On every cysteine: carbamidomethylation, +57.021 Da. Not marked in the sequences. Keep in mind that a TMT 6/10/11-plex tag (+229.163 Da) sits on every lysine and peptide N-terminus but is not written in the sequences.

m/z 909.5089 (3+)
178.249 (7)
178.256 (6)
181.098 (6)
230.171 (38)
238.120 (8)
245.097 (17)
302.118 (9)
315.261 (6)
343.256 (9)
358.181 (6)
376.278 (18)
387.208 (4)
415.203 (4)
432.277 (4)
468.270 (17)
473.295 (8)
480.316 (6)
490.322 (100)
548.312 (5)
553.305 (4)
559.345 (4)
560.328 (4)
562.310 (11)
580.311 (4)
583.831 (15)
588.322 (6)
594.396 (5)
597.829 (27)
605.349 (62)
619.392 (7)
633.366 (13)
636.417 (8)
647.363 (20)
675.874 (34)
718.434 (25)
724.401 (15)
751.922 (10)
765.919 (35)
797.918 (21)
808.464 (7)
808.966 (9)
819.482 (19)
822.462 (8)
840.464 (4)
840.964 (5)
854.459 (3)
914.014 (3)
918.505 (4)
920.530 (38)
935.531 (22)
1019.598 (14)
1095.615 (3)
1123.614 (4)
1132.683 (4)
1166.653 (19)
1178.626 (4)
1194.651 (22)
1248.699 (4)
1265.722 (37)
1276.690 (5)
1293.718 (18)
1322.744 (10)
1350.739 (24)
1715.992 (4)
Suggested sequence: IHRPSDTSAVGPM[Oxidation]LVTTLN[Deamidated]NK
Chance of being right: 98%
PTMs: oxidation on M13 and deamidation on N19; Theoretical neutral mass: 2725.4838 Da; From protein: Urocanate reductase (Dhaf_4309, B8FUP4); Protein positions: 161-181; Species: Desulfitobacterium hafniense; Neutral mass: 2725.505 Da; Residues the ladder does not order: P4-D6, T7-S8
Peak identities:
230.171 → whole tag
245.097 → int PM[Oxidation]
302.118 → int GPM[Oxidation]
315.261 → a1
343.256 → b1
358.181 → int PM[Oxidation]L
376.278 → y1
415.203 → int GPM[Oxidation]L
468.270 → b6²⁺
473.295 → y2-NH3
480.316 → b2
490.322 → y2
553.305 → b8-H2O²⁺
562.310 → b8²⁺
588.322 → y3-NH3
597.829 → b9²⁺
605.349 → y3
619.392 → b3-NH3
636.417 → b3
647.363 → b10²⁺
675.874 → b11²⁺
718.434 → y4
724.401 → b12²⁺
797.918 → b13²⁺
819.482 → y5
854.459 → b14²⁺
918.505 → b6-NH3
920.530 → y6
935.531 → b6
1019.598 → y7
1095.615 → a8
1123.614 → b8
1132.683 → y8
1166.653 → a9
1194.651 → b9
1265.722 → a10
1276.690 → b10-NH3
1293.718 → b10
1322.744 → a11
1350.739 → b11

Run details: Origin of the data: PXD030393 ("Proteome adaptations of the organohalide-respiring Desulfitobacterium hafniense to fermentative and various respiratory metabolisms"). Source species: Desulfitobacterium hafniense DCB-2. Recorded for this sample: strain: DCB-2; material: cells; extract: OFF-Gel peptide fraction; fraction: 09. Protein digestion was performed with trypsin. Which instrument and fragmentation? Orbitrap Fusion Lumos and HCD.